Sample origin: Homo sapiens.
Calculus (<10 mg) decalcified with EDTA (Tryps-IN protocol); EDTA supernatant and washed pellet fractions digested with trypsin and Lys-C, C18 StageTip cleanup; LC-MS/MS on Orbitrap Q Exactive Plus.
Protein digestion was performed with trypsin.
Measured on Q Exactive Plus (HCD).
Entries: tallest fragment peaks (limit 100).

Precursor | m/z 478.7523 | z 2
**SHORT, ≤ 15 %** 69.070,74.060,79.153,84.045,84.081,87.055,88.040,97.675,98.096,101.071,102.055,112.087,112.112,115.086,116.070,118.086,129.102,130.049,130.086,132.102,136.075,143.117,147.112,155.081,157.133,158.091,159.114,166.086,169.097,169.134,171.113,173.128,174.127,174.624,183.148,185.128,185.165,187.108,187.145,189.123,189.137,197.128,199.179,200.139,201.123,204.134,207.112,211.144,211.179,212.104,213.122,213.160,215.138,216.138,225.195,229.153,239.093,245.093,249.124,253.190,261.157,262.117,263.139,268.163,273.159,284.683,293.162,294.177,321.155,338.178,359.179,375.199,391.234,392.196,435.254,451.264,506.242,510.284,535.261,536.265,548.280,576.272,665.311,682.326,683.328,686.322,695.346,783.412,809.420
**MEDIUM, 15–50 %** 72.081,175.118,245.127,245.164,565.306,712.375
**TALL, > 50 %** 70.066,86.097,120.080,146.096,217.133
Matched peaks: 86.097 imm L/I, 87.055 imm N, 112.087 imm R-NH3, 120.080 imm F, 136.075 imm Y, 146.096 a(1), 158.091 y(1)-NH3, 175.118 y(1), 217.133 a(2), 245.127 b(2), 262.117 internal FN, 321.155 y(2)-NH3, 338.178 y(2), 375.199 internal FNL, 392.196 b(3), 451.264 y(3), 506.242 b(4), 548.280 y(4)-NH3, 565.306 y(4), 695.346 y(5)-NH3, 712.375 y(5), 783.412 y(6)
Sequence: [Delta:H(2)C(2)]-FAFNLYR
Chance of being right: 0.80
Alternative assignments: none in contention